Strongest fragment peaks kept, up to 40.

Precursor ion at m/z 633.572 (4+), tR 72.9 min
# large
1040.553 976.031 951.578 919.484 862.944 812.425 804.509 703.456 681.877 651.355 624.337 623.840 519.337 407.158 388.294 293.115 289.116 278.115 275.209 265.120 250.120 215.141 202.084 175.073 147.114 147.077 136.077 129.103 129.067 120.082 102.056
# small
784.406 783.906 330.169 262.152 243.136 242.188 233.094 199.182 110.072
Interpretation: SSNYEIITGHEEGYFTAIMLKK - secure
Modified residues: none | Molecular formula: C114H175N27O36S | Calculated monoisotopic mass: 2530.2414 Da | Intensity explained: 87% | Taxon: Homo sapiens | Observed mass: 2530.259 Da | Order taken from the database: H10-Y14, A17-I18
Ion assignments: 147.114 -> y1 | 275.209 -> y2 | 388.294 -> y3 | 519.337 -> y4 | 703.456 -> y6 | 804.509 -> y7 | 951.578 -> y8 | 783.906 -> y13^2 | 812.425 -> y14^2 | 862.944 -> y15^2 | 919.484 -> y16^2 | 976.031 -> y17^2 | 1040.553 -> y18^2 | 175.073 -> b2 | 289.116 -> b3 | 129.103 -> y1-18 | 147.077 -> a2 | 202.084 -> internal-SN | 215.141 -> internal-IT | 242.188 -> internal-LK | 243.136 -> internal-EI | 250.120 -> internal-NY-28 | 265.120 -> internal-YE-28 | 278.115 -> internal-NY | 293.115 -> internal-YE | 407.158 -> internal-NYE | 102.056 -> E immonium | 110.072 -> H immonium | 120.082 -> F immonium | 136.077 -> Y immonium | 784.406 -> y13^2 13C

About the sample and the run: The sample was sourced from Homo sapiens. Sample details: extract: whole proteome; method: triplex SILAC (light/medium/heavy), basic reversed-phase fractionation, Q Exactive; silac mix: light DMSO, medium lenalidomide 1 uM, heavy lenalidomide 10 uM; fraction: 17. The protease here was trypsin. Precursors were fragmented using HCD.